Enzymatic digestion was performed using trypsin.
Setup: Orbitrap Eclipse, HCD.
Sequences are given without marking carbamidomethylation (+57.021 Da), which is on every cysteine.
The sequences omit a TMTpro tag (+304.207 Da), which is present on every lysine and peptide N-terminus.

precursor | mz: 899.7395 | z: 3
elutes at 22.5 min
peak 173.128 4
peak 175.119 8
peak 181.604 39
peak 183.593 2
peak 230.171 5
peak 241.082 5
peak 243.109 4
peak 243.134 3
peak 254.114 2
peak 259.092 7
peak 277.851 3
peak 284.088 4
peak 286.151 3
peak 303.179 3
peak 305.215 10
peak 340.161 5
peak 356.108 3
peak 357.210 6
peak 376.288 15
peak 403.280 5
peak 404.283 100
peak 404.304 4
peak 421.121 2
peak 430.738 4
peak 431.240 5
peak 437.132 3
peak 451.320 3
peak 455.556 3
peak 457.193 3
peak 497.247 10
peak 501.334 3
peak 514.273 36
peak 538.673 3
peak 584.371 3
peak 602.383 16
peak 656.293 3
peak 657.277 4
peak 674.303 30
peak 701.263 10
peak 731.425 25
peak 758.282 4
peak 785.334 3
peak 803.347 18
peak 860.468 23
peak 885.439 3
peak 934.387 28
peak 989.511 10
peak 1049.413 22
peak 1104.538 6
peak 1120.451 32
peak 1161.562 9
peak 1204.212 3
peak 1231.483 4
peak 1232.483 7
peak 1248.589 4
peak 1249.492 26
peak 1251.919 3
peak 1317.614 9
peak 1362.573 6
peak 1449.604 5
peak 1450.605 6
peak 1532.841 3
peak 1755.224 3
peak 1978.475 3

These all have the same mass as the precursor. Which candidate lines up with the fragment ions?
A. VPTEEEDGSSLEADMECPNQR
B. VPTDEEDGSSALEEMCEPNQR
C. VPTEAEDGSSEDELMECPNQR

A; VPTEEEDGSSLEADMECPNQR. Matched b and y fragment ions: 20 for A, 8 for B and 10 for C.

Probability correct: 0.99
Annotated peaks:
ion	m/z
b1	404.283
y4	514.273
y9	1120.451
y5	674.303
y7	934.387
y10	1249.492
b4	731.425
b5	860.468
y8	1049.413
y6	803.347
b3	602.383
a1	376.288
tag ion	305.215
y4-NH3	497.247
b6	989.511
internal-PTEEED	701.263
b8	1161.562
b10-H2O	1317.614
y1	175.119
internal-EE	259.092
y11	1362.573
y12 isotope	1450.605
b7	1104.538
internal-EE-H2O	241.082
internal-PNQ	340.161
y12	1449.604
b9	1248.589
y5-NH3	657.277
y10-H2O	1231.483
internal-NQ	243.109
y6-H2O	785.334
internal-PTEE	457.193
b2	501.334
y2-NH3	286.151
internal-LE	243.134
y2	303.179
b3-H2O	584.371
internal-MEC	421.121